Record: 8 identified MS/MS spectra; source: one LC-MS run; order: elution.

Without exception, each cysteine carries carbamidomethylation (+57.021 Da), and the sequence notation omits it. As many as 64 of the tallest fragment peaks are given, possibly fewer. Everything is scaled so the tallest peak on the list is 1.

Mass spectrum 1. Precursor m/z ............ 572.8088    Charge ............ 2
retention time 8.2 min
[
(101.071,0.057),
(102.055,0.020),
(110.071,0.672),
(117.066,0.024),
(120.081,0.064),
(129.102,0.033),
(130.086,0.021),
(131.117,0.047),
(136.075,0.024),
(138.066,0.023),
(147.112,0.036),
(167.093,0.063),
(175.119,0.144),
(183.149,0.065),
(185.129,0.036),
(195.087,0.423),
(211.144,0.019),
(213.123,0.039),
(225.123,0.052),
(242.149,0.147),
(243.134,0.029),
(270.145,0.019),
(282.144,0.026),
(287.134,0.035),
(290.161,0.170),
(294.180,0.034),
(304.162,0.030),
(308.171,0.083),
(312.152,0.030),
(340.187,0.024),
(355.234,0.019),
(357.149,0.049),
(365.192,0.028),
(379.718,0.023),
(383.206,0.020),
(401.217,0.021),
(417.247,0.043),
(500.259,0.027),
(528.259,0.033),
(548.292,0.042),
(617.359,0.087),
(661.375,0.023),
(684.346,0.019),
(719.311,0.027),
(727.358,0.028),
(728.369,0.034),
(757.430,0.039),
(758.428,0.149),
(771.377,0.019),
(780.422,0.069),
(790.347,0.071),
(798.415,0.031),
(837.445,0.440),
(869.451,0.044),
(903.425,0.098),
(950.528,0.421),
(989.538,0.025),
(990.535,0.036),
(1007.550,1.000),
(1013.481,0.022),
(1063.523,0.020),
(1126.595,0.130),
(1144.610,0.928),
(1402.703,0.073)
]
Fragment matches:
m/z 175.119: y1 +R
m/z 304.162: y2 +E
m/z 417.247: y3 +L
m/z 617.359: y5 +SL
m/z 780.422: y6 +Y
m/z 837.445: y7 +G
m/z 950.528: y8 +L
m/z 1007.550: y9 +G
m/z 195.087: b2 +HG
m/z 308.171: b3 +L
m/z 365.192: b4 +G
m/z 528.259: b5 +Y
m/z 728.369: b7 +SL
m/z 287.134: y2-NH3
m/z 989.538: y9-H2O
m/z 290.161: b3-H2O
m/z 167.093: a2
m/z 500.259: a5
m/z 1144.610: prec
m/z 225.123: int(LE-H2O)
m/z 243.134: int(LE)
m/z 102.055: E immonium
m/z 110.071: H immonium
m/z 136.075: Y immonium
Putative peptide: HGLGYSLLER (99%)
Mods: none
Error: -0.5 ppm
Intensity explained: 74%
Bond coverage: 8 of 9

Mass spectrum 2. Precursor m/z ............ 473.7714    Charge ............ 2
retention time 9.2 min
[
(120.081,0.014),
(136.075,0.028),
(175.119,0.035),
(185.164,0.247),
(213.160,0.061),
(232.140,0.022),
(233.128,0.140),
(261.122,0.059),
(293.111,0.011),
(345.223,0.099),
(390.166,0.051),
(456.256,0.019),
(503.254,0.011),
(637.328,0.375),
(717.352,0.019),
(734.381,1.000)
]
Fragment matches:
m/z 175.119: y1 +R
m/z 232.140: y2 +G
m/z 345.223: y3 +L
m/z 637.328: y5 +YE
m/z 734.381: y6 +P
m/z 213.160: b2 +VL
m/z 456.256: y4-H2O
m/z 717.352: y6-NH3
m/z 185.164: a2
m/z 233.128: int(PY-CO)
m/z 261.122: int(PY)
m/z 293.111: int(YE)
m/z 390.166: int(PYE)
m/z 136.075: Y immonium
Putative peptide: VLPYELGR (98%)
Mods: none
Error: -0.1 ppm
Intensity explained: 99%
Bond coverage: 5 of 7

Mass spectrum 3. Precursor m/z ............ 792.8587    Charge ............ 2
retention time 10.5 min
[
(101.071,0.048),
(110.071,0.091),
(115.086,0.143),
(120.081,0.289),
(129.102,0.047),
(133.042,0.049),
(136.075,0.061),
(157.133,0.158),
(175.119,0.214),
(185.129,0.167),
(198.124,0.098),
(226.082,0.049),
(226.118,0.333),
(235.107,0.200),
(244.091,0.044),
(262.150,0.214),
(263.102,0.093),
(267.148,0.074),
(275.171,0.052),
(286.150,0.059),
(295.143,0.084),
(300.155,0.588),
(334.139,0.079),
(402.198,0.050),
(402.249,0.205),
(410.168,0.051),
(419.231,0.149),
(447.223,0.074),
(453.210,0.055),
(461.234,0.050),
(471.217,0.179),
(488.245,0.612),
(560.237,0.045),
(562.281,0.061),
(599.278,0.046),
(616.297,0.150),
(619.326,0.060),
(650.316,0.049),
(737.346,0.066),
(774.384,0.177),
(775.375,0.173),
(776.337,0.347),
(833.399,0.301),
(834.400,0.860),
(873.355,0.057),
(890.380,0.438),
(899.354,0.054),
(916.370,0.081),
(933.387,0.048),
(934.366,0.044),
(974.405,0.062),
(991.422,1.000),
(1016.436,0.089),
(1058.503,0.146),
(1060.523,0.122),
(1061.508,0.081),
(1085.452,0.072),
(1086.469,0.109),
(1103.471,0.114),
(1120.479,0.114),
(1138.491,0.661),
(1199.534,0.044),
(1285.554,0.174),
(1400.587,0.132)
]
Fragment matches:
m/z 175.119: y1 +R
m/z 262.150: y2 +S
m/z 488.245: y4 +PE
m/z 616.297: y5 +Q
m/z 776.337: y6 +C
m/z 890.380: y7 +N
m/z 991.422: y8 +T
m/z 1138.491: y9 +F
m/z 1285.554: y10 +F
m/z 1400.587: y11 +D
m/z 185.129: b2 +LA
m/z 300.155: b3 +D
m/z 447.223: b4 +F
m/z 471.217: y4-NH3
m/z 599.278: y5-NH3
m/z 873.355: y7-NH3
m/z 974.405: y8-NH3
m/z 1120.479: y9-H2O
m/z 157.133: a2
m/z 419.231: a4
m/z 198.124: int(QP-CO)
m/z 226.118: int(QP)
m/z 235.107: int(DF-CO)
m/z 263.102: int(DF)
m/z 267.148: int(FF-CO)
m/z 295.143: int(FF)
m/z 334.139: int(ADF)
m/z 410.168: int(DFF)
m/z 101.071: Q immonium
m/z 120.081: F immonium
m/z 133.042: C(cam) immonium
Putative peptide: LADFFTNCQPESR (99%)
Mods: only the fixed ones
Error: -0.6 ppm
Intensity explained: 65%
Bond coverage: 10 of 12

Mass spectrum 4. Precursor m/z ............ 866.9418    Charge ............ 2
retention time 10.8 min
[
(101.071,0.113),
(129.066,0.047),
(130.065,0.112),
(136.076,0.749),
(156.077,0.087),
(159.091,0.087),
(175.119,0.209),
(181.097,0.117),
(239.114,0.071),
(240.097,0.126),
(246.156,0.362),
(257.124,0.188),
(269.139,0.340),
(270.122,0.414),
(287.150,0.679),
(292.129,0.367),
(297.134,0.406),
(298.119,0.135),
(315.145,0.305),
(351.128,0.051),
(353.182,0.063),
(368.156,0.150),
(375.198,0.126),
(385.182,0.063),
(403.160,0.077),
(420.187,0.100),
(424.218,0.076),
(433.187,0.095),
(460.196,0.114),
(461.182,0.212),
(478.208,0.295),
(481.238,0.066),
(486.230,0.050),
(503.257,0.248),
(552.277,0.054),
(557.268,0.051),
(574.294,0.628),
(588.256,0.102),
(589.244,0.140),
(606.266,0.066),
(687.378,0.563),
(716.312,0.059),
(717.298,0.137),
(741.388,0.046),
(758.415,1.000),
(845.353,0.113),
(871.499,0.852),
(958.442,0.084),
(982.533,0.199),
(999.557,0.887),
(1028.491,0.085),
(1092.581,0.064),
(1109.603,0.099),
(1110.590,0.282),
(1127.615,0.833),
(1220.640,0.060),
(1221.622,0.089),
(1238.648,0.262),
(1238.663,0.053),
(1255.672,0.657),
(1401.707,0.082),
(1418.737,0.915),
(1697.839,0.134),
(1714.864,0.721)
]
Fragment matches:
m/z 175.119: y1 +R
m/z 246.156: y2 +A
m/z 375.198: y3 +E
m/z 503.257: y4 +Q
m/z 574.294: y5 +A
m/z 687.378: y6 +L
m/z 758.415: y7 +A
m/z 871.499: y8 +L
m/z 999.557: y9 +Q
m/z 1127.615: y10 +Q
m/z 1255.672: y11 +Q
m/z 1418.737: y12 +Y
m/z 315.145: b2 +QW
m/z 478.208: b3 +Y
m/z 606.266: b4 +Q
m/z 486.230: y4-NH3
m/z 557.268: y5-NH3
m/z 741.388: y7-NH3
m/z 982.533: y9-NH3
m/z 1109.603: y10-H2O
m/z 1110.590: y10-NH3
m/z 1238.648: y11-NH3
m/z 1401.707: y12-NH3
m/z 297.134: b2-H2O
m/z 298.119: b2-NH3
m/z 460.196: b3-H2O
m/z 461.182: b3-NH3
m/z 588.256: b4-H2O
m/z 589.244: b4-NH3
m/z 716.312: b5-H2O
m/z 717.298: b5-NH3
m/z 845.353: b6-NH3
m/z 958.442: b7-NH3
m/z 1028.491: b8-H2O
m/z 101.071: a1
m/z 287.150: a2
m/z 257.124: int(QQ)
m/z 292.129: int(YQ)
m/z 385.182: int(QQQ)
m/z 420.187: int(YQQ)
m/z 136.076: Y immonium
m/z 159.091: W immonium
Putative peptide: QWYQQQLALAQEAR (99%)
Mods: none
Error: -0.1 ppm
Intensity explained: 81%
Bond coverage: 12 of 13

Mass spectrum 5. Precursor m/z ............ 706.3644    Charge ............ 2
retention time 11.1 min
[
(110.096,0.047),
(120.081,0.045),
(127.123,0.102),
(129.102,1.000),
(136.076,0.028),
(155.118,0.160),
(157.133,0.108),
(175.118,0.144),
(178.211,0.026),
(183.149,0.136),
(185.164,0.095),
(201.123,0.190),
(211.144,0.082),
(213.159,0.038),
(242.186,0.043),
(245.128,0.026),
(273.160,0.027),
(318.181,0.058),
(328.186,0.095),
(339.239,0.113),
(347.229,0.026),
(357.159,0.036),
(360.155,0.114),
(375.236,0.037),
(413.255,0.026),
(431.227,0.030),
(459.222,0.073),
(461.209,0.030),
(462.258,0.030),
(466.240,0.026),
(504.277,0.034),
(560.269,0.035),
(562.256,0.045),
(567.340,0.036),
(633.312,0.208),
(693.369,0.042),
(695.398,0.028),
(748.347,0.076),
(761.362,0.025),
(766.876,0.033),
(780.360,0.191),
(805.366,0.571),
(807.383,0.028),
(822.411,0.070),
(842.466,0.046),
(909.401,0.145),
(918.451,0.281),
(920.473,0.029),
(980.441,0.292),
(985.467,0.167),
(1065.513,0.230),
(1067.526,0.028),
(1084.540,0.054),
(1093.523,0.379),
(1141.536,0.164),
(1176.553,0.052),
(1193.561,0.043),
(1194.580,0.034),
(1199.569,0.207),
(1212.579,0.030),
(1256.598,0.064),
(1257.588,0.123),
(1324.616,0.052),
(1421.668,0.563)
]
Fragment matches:
m/z 175.118: y1 +R
m/z 466.240: y4 +YAG
m/z 693.369: y6 +NL
m/z 822.411: y7 +E
m/z 985.467: y8 +Y
m/z 1084.540: y9 +V
m/z 1199.569: y10 +D
m/z 213.159: b2 +IV
m/z 328.186: b3 +D
m/z 1067.526: y9-NH3
m/z 185.164: a2
m/z 136.076: Y immonium
Putative peptide: IVDVYENLYAGR (90%)
Mods: none
Error: -0.1 ppm
Intensity explained: 13%
Bond coverage: 7 of 11

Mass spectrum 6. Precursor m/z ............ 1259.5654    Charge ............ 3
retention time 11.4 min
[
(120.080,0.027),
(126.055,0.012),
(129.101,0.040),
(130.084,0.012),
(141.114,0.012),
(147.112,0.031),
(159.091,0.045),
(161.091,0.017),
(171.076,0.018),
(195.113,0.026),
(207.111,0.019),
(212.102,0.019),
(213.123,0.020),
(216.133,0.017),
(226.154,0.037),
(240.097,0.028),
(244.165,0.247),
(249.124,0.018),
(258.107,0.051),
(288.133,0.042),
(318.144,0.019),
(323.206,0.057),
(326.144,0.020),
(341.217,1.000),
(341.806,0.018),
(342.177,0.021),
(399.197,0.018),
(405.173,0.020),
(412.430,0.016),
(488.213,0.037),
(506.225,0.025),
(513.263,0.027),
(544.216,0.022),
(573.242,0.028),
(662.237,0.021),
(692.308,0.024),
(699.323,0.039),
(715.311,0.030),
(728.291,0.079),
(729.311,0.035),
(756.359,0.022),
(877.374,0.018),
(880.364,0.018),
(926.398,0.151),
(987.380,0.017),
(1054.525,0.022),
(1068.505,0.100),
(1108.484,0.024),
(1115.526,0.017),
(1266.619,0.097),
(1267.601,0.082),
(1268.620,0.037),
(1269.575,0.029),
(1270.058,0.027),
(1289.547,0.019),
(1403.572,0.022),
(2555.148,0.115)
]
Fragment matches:
m/z 147.112: y1 +K
m/z 244.165: y2 +P
m/z 341.217: y3 +P
m/z 513.263: y5 +GD
m/z 756.359: y7 +GW
m/z 1068.505: y10 +PSQ
m/z 1266.619: y12 +PT
m/z 1115.526: y21++
m/z 2555.148: y24 +PNN
m/z 1108.484: b10
m/z 129.101: y1-H2O
m/z 130.084: y1-NH3
m/z 226.154: y2-H2O
m/z 323.206: y3-H2O
m/z 1269.575: y24-NH3++
m/z 171.076: b2-H2O
m/z 258.107: b3-H2O
m/z 405.173: b4-H2O
m/z 506.225: b5-H2O
m/z 692.308: b6-H2O
m/z 161.091: a2
m/z 195.113: int(PP)
m/z 212.102: int(NP)
m/z 216.133: int(SK)
m/z 249.124: int(FT)
m/z 288.133: int(TW)
m/z 326.144: int(NPN)
m/z 342.177: int(NNI)
m/z 399.197: int(GNNI)
m/z 120.080: F immonium
m/z 159.091: W immonium
Putative peptide: TSSFTWGNNINPNNSSGWDESSKPTPSQGWGDPPK (90%)
Mods: none
Error: -0.8 ppm
Intensity explained: 73%
Bond coverage: 10 of 34

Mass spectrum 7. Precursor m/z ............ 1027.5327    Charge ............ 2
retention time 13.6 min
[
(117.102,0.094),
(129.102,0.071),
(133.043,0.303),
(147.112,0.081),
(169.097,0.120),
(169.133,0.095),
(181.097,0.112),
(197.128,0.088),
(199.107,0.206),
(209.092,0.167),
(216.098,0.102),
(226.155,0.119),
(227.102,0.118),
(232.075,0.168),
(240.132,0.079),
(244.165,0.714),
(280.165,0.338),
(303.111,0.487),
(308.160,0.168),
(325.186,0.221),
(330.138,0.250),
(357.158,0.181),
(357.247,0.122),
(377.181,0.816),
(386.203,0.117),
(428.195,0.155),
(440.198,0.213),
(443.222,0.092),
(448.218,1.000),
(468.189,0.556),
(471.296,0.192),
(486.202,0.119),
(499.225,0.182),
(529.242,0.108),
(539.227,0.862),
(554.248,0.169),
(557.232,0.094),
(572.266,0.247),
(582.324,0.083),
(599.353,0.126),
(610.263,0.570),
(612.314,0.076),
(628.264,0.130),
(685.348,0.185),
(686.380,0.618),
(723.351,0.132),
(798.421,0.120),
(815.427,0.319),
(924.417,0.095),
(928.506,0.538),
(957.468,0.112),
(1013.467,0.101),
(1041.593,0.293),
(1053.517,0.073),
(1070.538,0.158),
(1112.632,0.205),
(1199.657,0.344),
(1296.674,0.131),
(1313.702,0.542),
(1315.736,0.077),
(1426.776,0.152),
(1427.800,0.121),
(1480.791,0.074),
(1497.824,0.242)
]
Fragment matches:
m/z 147.112: y1 +K
m/z 244.165: y2 +P
m/z 357.247: y3 +L
m/z 471.296: y4 +N
m/z 599.353: y5 +Q
m/z 686.380: y6 +S
m/z 815.427: y7 +E
m/z 928.506: y8 +L
m/z 1041.593: y9 +I
m/z 1112.632: y10 +A
m/z 1199.657: y11 +S
m/z 1313.702: y12 +N
m/z 1426.776: y13 +L
m/z 1497.824: y14 +A
m/z 227.102: b2 +EP
m/z 486.202: b4 +VC
m/z 557.232: b5 +A
m/z 1013.467: b10
m/z 129.102: y1-H2O
m/z 226.155: y2-H2O
m/z 582.324: y5-NH3
m/z 1296.674: y12-NH3
m/z 1480.791: y14-NH3
m/z 209.092: b2-H2O
m/z 308.160: b3-H2O
m/z 468.189: b4-H2O
m/z 539.227: b5-H2O
m/z 610.263: b6-H2O
m/z 723.351: b7-H2O
m/z 924.417: b9-H2O
m/z 199.107: a2
m/z 529.242: a5
m/z 169.133: int(PV-CO)
m/z 197.128: int(PV)
m/z 216.098: int(SQ)
m/z 232.075: int(CA)
m/z 303.111: int(CAA)
m/z 325.186: int(NLP)
m/z 330.138: int(SQN)
m/z 357.158: int(PVC)
m/z 386.203: int(ALNS)
m/z 428.195: int(PVCA)
m/z 443.222: int(SQNL)
m/z 612.314: int(PVCAAL)
m/z 133.043: C(cam) immonium
Putative peptide: EPVCAALNSAILESQNLPK (99%)
Mods: only the fixed ones
Error: -0.3 ppm
Intensity explained: 71%
Bond coverage: 16 of 18

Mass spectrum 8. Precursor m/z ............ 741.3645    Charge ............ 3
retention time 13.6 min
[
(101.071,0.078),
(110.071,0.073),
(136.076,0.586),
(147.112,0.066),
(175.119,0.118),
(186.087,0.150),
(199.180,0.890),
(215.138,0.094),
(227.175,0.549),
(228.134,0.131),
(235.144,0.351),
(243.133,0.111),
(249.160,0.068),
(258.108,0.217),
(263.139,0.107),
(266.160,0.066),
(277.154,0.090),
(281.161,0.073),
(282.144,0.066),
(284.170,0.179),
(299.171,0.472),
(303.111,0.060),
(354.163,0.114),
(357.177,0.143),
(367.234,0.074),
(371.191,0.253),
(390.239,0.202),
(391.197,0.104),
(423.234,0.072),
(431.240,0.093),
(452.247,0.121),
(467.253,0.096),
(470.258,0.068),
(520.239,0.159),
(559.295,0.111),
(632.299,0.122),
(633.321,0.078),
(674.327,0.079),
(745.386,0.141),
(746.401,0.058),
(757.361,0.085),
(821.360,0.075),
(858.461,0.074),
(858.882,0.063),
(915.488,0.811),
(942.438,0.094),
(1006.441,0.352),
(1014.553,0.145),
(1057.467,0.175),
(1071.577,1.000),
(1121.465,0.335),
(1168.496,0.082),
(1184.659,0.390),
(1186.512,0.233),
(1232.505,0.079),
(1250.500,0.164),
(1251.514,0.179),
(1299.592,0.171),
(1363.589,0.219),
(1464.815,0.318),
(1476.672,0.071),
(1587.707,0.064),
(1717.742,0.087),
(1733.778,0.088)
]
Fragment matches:
m/z 147.112: y1 +K
m/z 284.170: y2 +H
m/z 431.240: y3 +F
m/z 559.295: y4 +Q
m/z 674.327: y5 +D
m/z 821.360: y6 +M(+15.99)
m/z 1006.441: y8 +GQ
m/z 1121.465: y9 +D
m/z 1250.500: y10 +E
m/z 1363.589: y11 +L
m/z 1476.672: y12 +L
m/z 1733.778: y14 +QE
m/z 227.175: b2 +LL
m/z 390.239: b3 +Y
m/z 746.401: b6 +VQE
m/z 266.160: y2-H2O
m/z 757.361: y6-CH4SO
m/z 942.438: y8-CH4SO
m/z 1057.467: y9-CH4SO
m/z 1186.512: y10-CH4SO
m/z 1232.505: y10-H2O
m/z 1299.592: y11-CH4SO
m/z 1587.707: y13-H2O
m/z 858.882: y14-NH3++
m/z 199.180: a2
m/z 357.177: int(VQE)
m/z 371.191: int(QEL)
m/z 391.197: int(YVQ)
m/z 470.258: int(VQEL)
m/z 520.239: int(YVQE)
m/z 101.071: Q immonium
m/z 110.071: H immonium
m/z 136.076: Y immonium
m/z 1251.514: y10 iso1
Putative peptide: LLYVQELLEDGQM(+15.99)DQFHK (99%)
Mods: oxidation on M13
Error: -0.4 ppm
Intensity explained: 52%
Bond coverage: 14 of 17
Apparently also in the isolation window: QGLIGVGLINVEDR, 2+, precursor 741.92. Ions: y1 175.119, b2 186.087, b3 299.171, y5 632.299, y6 745.386, y7 858.461, y8 915.488, y9 1014.553, y10 1071.577, y11 1184.659

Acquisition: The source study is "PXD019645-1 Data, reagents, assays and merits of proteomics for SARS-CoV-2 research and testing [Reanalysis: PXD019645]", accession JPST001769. For digestion, trypsin was used. The instrument in this experiment was Orbitrap Fusion Lumos.